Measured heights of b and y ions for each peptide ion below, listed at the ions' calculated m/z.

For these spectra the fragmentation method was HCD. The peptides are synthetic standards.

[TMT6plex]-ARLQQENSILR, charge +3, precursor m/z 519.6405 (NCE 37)
175.119 76 y1
229.158 10 b2++
285.700 5 b3++
288.203 15 y2
401.287 13 y3
413.758 6 b5++
478.280 20 b6++
488.319 20 y4
535.301 57 b7++
570.393 17 b3
578.817 100 b8++
602.362 43 y5
635.359 34 b9++
691.901 17 b10++
731.405 32 y6
859.463 23 y7
987.522 11 y8
1069.595 5 b7
1100.606 14 y9
1156.627 18 b8

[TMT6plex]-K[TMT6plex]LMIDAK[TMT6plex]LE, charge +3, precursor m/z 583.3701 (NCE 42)
148.060 8 y1
261.145 6 y2
294.218 58 b1++
350.760 68 b2++
416.280 69 b3++
472.822 12 b4++
530.335 100 b5++
565.854 14 b6++
587.428 22 b1
618.402 16 y3
689.440 46 y4
700.512 13 b2
804.466 21 y5
831.553 14 b3
917.551 14 y6
944.637 5 b4
1048.591 8 y7
1059.664 23 b5
1130.701 5 b6
1161.675 6 y8

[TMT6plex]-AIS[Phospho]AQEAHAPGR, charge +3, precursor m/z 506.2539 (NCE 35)
175.119 42 y1
232.140 3 y2
269.148 60 y5++
301.207 10 b1
304.667 29 y6++
329.193 81 y3
369.188 7 y7++
400.230 100 y4
414.291 12 b2
468.736 3 y9++
537.289 85 y5
559.266 5 b8++
581.290 2 b3
608.326 37 y6
737.369 22 y7
780.385 7 b5
909.428 5 b6
980.465 3 b7

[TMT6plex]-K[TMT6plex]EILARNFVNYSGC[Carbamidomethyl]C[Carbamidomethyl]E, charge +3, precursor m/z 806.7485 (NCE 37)
148.060 17 y1
294.218 8 b1++
308.091 100 y2
358.739 30 b2++
415.281 13 b3++
468.122 12 y3
471.823 11 b4++
507.342 9 b5++
585.392 12 b6++
587.428 12 b1
642.414 16 b7++
715.948 25 b8++
716.471 23 b2
765.482 23 b9++
822.503 74 b10++
829.555 7 b3
904.035 17 b11++
942.639 3 b4
947.551 17 b12++
976.062 23 b13++
1013.676 5 b5
1056.077 4 b14++

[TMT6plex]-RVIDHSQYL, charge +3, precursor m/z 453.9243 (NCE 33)
132.102 21 y1
193.639 1 b1++
295.165 23 y2
357.229 83 b4++
386.271 2 b1
425.758 64 b5++
469.274 64 b6++
533.304 100 b7++
598.424 1 b3
614.835 10 b8++
713.451 15 b4
850.510 2 b5
937.542 2 b6

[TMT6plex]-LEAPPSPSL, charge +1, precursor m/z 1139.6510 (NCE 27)
316.187 3 y3
343.254 4 b1
472.297 20 b2
500.271 2 y5
543.334 64 b3
597.324 100 y6
640.387 15 b4
668.361 9 y7
797.404 2 y8
824.472 26 b6
1008.556 5 b8

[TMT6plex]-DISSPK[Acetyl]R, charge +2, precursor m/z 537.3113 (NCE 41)
175.119 100 y1
345.197 78 b1
442.277 19 y3
458.281 30 b2
529.309 14 y4
545.313 44 b3
616.341 33 y5
632.345 99 b4
729.425 98 y6
899.504 23 b6

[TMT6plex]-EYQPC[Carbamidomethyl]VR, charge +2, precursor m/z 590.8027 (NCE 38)
175.119 65 y1
274.187 4 y2
359.213 35 b1
522.276 30 b2
531.271 30 y4
650.335 100 b3
659.329 9 y5
822.393 30 y6
907.418 22 b5
1006.487 13 b6

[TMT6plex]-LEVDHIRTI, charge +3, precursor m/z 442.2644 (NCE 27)
320.200 83 y5++
343.254 10 b1
377.714 18 y6++
389.251 35 y3
412.229 52 b5++
427.248 14 y7++
468.771 5 b6++
472.297 59 b2
502.335 85 y4
546.822 5 b7++
571.365 23 b3
597.346 6 b8++
639.394 27 y5
686.392 100 b4
754.421 20 y6
823.451 4 b5

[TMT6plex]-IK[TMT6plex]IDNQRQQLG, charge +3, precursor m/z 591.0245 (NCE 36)
189.123 9 y2
343.254 12 b1
350.760 15 b2++
407.302 13 b3++
464.815 100 b4++
521.837 17 b5++
585.866 22 b6++
601.342 4 y5
663.917 8 b7++
714.910 21 y10++
727.946 7 b8++
729.400 6 y6
791.975 6 b9++
843.443 57 y7
958.470 9 y8
1071.554 7 y9

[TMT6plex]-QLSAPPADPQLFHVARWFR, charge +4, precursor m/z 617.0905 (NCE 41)
120.081 5 immonium F
175.119 20 y1
322.187 2 y2
358.229 40 b1
417.740 1 y6++
471.313 26 b2
486.270 7 y7++
508.267 5 y3
558.345 57 b3
559.804 6 y8++
612.993 1 y15+++
616.346 9 y9++
629.382 55 b4
664.368 1 y4
680.375 7 y10++
703.378 2 y18+++
728.902 100 y11++
735.405 2 y5
786.415 2 y12++
821.934 3 y13++
834.473 2 y6
870.460 10 y14++
954.505 6 y16++
971.532 2 y7

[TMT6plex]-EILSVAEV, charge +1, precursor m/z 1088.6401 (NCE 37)
359.213 100 b1
472.297 77 b2
585.381 58 b3
672.413 67 b4
771.481 13 b5
842.518 10 b6
971.561 5 b7